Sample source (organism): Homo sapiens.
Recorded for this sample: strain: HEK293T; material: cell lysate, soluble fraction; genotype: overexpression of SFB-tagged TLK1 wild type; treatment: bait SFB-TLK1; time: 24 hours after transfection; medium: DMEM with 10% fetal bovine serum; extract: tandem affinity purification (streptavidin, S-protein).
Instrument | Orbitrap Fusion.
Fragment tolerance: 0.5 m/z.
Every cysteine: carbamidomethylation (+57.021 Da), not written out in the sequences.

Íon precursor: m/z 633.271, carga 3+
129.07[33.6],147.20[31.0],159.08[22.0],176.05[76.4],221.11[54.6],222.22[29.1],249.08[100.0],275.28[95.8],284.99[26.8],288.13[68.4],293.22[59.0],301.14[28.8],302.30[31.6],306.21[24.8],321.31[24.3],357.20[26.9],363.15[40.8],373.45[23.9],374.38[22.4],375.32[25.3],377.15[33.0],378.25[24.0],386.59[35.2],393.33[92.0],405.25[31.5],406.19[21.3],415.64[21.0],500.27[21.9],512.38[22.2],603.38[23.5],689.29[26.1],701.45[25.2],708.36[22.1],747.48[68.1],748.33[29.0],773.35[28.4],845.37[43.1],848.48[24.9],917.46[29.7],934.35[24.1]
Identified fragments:
147.20	y1
275.28	y3
701.45	y6
845.37	y8
249.08	b2
306.21	b3
405.25	b4
129.07	y1-H2O
357.20	y4-NH3
603.38	y6-H3PO4
302.30	y6-H3PO4²⁺
848.48	y9-H3PO4
288.13	b3-H2O
689.29	b8-H2O
221.11	a2
747.48	y16²⁺ or y8-H3PO4
What it could be: {"FTGVASGSTGSTGSCS[Phospho]VGAK": "60%", "FTGVASGSTGSTGS[Phospho]CSVGAK": "20%", "FTGVASGSTGST[Phospho]GSCSVGAK": "5%"}
These differ only in where the modification sits.